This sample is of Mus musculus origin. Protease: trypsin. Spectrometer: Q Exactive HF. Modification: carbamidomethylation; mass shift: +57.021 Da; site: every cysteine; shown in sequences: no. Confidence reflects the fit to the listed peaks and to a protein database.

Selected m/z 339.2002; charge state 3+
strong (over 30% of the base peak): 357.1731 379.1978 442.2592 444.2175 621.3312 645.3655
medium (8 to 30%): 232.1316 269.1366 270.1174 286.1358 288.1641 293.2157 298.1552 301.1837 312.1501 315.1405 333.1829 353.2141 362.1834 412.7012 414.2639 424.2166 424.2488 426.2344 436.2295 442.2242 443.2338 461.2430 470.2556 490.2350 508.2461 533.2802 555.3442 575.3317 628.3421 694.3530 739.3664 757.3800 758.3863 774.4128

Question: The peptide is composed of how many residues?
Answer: Length: 8 residues.

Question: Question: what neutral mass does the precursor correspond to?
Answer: It comes to 1014.579 Da, via (m/z − 1.00728) × 3.

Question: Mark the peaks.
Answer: 444.2175 [y3-17], 645.3655 [y5], 442.2592 [b4], 379.1978 [y6-17^2], 315.1405 [int QW], 414.2639 [a4], 443.2338 [y7-17^2], 333.1829 [y2], 774.4128 [y6], 757.3800 [y6-17], 555.3442 [b5], 424.2488 [b4-18], 353.2141 [b3-18], 461.2430 [y3], 426.2344 [b7-18^2], 442.2242 [int EALQ], 628.3421 [y5-17]

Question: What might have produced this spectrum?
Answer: LKEALQWK
Match confidence: 0.98

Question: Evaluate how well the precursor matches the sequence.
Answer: We calculate m/z 339.2027, so the error is -7.3 ppm.

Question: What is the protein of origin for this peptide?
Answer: Laminin subunit alpha-5 (Lama5, Q61001), residues 2411 to 2418; number of other genes with the same peptide: 1.

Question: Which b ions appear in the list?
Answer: b4 and b5.

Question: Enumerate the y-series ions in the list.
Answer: y2, y3, y5 and y6.